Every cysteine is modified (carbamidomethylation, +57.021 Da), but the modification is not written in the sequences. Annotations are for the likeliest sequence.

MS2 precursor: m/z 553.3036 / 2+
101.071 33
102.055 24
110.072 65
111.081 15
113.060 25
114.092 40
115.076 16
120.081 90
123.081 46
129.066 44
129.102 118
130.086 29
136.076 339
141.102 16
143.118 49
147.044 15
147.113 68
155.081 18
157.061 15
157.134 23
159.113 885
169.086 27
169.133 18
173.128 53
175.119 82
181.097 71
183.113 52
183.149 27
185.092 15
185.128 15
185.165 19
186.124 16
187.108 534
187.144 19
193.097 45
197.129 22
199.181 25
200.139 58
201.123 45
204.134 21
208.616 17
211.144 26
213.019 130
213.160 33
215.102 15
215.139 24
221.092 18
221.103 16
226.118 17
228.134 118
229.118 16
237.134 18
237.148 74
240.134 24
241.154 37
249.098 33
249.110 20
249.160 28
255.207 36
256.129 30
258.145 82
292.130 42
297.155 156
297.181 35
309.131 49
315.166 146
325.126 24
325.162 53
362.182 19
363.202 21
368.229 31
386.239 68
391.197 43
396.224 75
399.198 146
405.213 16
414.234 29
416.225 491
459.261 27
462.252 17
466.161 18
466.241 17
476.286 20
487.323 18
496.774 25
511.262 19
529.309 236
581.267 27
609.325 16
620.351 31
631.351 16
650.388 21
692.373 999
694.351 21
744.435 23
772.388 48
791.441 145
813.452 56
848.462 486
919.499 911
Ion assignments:
* 175.119 = y1 +R
* 416.225 = y4 +PGS
* 529.309 = y5 +L
* 692.373 = y6 +Y
* 791.441 = y7 +V
* 396.224 = y7^2+
* 848.462 = y8 +G
* 919.499 = y9 +A
* 187.108 = b2 +SV
* 258.145 = b3 +A
* 315.166 = b4 +G
* 414.234 = b5 +V
* 399.198 = y4-NH3
* 240.134 = b3-H2O
* 297.155 = b4-H2O
* 159.113 = a2
* 386.239 = a5
* 101.071 = int(AG-CO)
* 129.066 = int(AG)
* 155.081 = int(PG)
* 183.149 = int(LP-CO)
* 211.144 = int(LP)
* 228.134 = int(VAG)
* 391.197 = int(AGVY)
* 136.076 = imm Y
Assignment: SVAGVYLPGSR
Confidence: 99%
PTMs: none; Molecular formula: C49H80N14O15; Theoretical neutral mass: 1104.5928 Da; Matched intensity: 72%; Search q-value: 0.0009; From protein: Plectin (PLEC, Q15149); Location: 3828-3838; Precursor neutral mass: 1104.593 Da; Termini: one end was not made by the enzyme

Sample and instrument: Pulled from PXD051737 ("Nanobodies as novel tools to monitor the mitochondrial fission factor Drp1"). The sample was prepared from Homo sapiens. Digestion enzyme: trypsin. Instrument of acquisition: Q Exactive HF. Note that fragments of known charge are reported as if singly charged.